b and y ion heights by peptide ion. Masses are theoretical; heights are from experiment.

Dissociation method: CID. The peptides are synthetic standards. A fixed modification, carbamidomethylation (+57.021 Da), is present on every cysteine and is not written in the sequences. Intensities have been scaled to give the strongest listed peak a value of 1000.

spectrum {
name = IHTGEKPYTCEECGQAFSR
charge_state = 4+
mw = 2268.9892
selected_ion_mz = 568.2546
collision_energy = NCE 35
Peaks
- 175.119,20 (y1+)
- 205.113,13 (y3++)
- 240.632,69 (y4++)
- 251.150,40 (b2+)
- 255.141,2 (b7+++)
- 262.151,125 (y2+)
- 304.661,40 (y5++)
- 309.496,2 (b8+++)
- 333.172,73 (y6++)
- 333.682,73 (b6++)
- 343.178,4 (b9+++)
- 352.198,14 (b3+)
- 382.208,5 (b7++)
- 409.219,866 (y3+)
- 413.187,149 (y7++)
- 439.536,50 (b11+++)
- 463.740,47 (b8++)
- 477.709,24 (y8++)
- 480.257,1000 (y4+)
- 482.550,208 (b12+++)
- 514.264,113 (b9++)
- 535.894,309 (b13+++)
- 538.262,68 (b5+)
- 542.230,35 (y9++)
- 554.901,184 (b14+++)
- 578.252,7 (y14+++)
- 594.279,121 (b10++)
- 608.315,154 (y5+)
- 658.801,300 (b11++)
- 665.337,264 (y6+)
- 666.357,105 (b6+)
- 672.769,15 (y11++)
- 673.956,43 (y17+++)
- 719.642,114 (y18+++)
- 723.322,897 (b12++)
- 763.410,8 (b7+)
- 802.827,18 (y13++)
- 825.367,101 (y7+)
- 926.473,6 (b8+)
- 954.410,5 (y8+)
- 959.907,3 (y16++)
- 1027.521,1 (b9+)
- 1316.594,1 (b11+)
}

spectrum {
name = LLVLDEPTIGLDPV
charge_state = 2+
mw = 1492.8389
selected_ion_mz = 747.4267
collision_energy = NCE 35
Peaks
- 215.139,142 (y2+)
- 227.175,21 (b2+)
- 326.244,68 (b3+)
- 330.166,486 (y3+)
- 439.328,26 (b4+)
- 443.250,12 (y4+)
- 500.271,417 (y5+)
- 554.355,94 (b5+)
- 613.356,277 (y6+)
- 683.397,494 (b6+)
- 780.450,14 (b7+)
- 811.456,561 (y8+)
- 881.498,214 (b8+)
- 940.499,142 (y9+)
- 994.582,1000 (b9+)
- 1051.603,46 (b10+)
- 1055.526,65 (y10+)
- 1164.688,830 (b11+)
- 1168.610,149 (y11+)
- 1267.678,7 (y12+)
- 1279.714,662 (b12+)
- 1376.767,1 (b13+)
}

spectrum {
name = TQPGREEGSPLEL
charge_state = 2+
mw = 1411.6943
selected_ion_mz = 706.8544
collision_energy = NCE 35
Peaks
- 230.114,85 (b2+)
- 261.145,14 (y2+)
- 327.166,2 (b3+)
- 335.169,1 (b6++)
- 374.229,4 (y3+)
- 384.188,2 (b4+)
- 428.201,1 (b8++)
- 471.281,211 (y4+)
- 520.244,6 (b10++)
- 540.289,14 (b5+)
- 543.775,2 (y10++)
- 558.313,21 (y5+)
- 576.786,56 (b11++)
- 592.301,1000 (y11++)
- 615.335,22 (y6+)
- 641.307,385 (b12++)
- 656.331,2 (y12++)
- 669.331,15 (b6+)
- 744.377,8 (y7+)
- 798.374,49 (b7+)
- 855.396,29 (b8+)
- 873.420,9 (y8+)
- 942.428,246 (b9+)
- 1029.521,3 (y9+)
- 1039.480,2 (b10+)
- 1086.543,11 (y10+)
- 1152.564,77 (b11+)
- 1183.595,525 (y11+)
- 1281.607,2 (b12+)
- 1311.654,1 (y12+)
}

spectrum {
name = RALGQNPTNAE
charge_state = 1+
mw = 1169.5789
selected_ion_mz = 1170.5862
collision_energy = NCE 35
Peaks
- 341.230,25 (b3+)
- 398.251,86 (b4+)
- 526.310,312 (b5+)
- 531.241,262 (y5+)
- 640.353,772 (b6+)
- 645.284,67 (y6+)
- 737.405,48 (b7+)
- 830.364,34 (y8+)
- 838.453,312 (b8+)
- 943.448,202 (y9+)
- 952.496,804 (b9+)
- 1014.485,95 (y10+)
- 1023.533,1000 (b10+)
}

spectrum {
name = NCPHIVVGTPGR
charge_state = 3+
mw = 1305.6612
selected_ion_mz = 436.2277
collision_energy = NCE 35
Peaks
- 165.100,18 (y3++)
- 175.119,7 (y1+)
- 215.624,11 (y4++)
- 232.140,9 (y2+)
- 244.135,4 (y5++)
- 255.100,3 (b4++)
- 275.081,207 (b2+)
- 293.669,25 (y6++)
- 311.642,69 (b5++)
- 329.193,129 (y3+)
- 343.203,20 (y7++)
- 361.176,219 (b6++)
- 372.134,9 (b3+)
- 399.745,27 (y8++)
- 410.710,342 (b7++)
- 430.241,88 (y4+)
- 468.275,12 (y9++)
- 487.262,224 (y5+)
- 489.745,55 (b9++)
- 509.193,40 (b4+)
- 516.801,1000 (y10++)
- 538.271,3 (b10++)
- 566.782,6 (b11++)
- 586.331,156 (y6+)
- 596.816,31 (y11++)
- 622.277,48 (b5+)
- 685.399,36 (y7+)
- 721.345,53 (b6+)
- 798.483,9 (y8+)
- 820.413,9 (b7+)
- 877.435,3 (b8+)
- 935.542,1 (y9+)
- 978.483,5 (b9+)
}